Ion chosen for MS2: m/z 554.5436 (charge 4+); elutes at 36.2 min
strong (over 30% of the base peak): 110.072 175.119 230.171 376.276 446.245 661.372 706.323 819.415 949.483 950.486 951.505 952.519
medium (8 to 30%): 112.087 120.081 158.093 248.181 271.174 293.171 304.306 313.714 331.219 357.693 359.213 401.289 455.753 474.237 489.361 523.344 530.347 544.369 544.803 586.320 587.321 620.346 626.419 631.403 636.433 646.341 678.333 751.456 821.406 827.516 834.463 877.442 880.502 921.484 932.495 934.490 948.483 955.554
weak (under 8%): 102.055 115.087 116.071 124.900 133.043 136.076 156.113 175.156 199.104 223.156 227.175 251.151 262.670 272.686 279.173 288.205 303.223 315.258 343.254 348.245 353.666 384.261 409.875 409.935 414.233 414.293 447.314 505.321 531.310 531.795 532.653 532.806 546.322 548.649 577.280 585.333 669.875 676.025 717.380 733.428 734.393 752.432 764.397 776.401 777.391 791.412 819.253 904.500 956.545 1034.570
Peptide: [+229.1629]-LMGDAC[+57.0215]TC[+57.0215]LHPVSPAK[+229.1629]
Est. probability: 99%
Other contenders: n/a
PTMs: a TMT 6/10/11-plex tag on the N-terminus, carbamidomethylation on C6, carbamidomethylation on C8 and a TMT 6/10/11-plex tag on K16
Formula: C89[13C]8H161N23[15N]2O27S3
Calculated mass: 2214.1365 Da
Mass error: +4.0 ppm
Share of listed intensity explained: 21%
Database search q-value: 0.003
Order taken from the database: M2-G3, T7-H10, P11-V12
Peak identities:
imm H	110.072
imm C(cam)	133.043
whole tag	230.171
y3 2+	272.686
a1	315.258
b1	343.254
y1	376.276
y2	447.314
b3	531.310
y3	544.369
y4	631.403
b4	646.341
y10-NH3 2+	661.372
y10 2+	669.875
b5	717.380
y12-H2O 2+	776.401
y6	827.516
Likely interfering peptide: [+229.1629]-TDMELLR (2+, m/z 553.81): y1 175.119, y2 288.205, y3 401.289, b2 446.245, b4 706.323, b5 819.415, b6 932.495

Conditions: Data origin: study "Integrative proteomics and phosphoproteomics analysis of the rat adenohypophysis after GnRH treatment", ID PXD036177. Organism of origin: Rattus norvegicus. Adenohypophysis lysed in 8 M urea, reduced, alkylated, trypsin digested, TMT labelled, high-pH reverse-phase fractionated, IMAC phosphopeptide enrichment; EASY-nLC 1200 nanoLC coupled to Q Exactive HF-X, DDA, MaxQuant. The protease here was trypsin. Fragmentation method: HCD.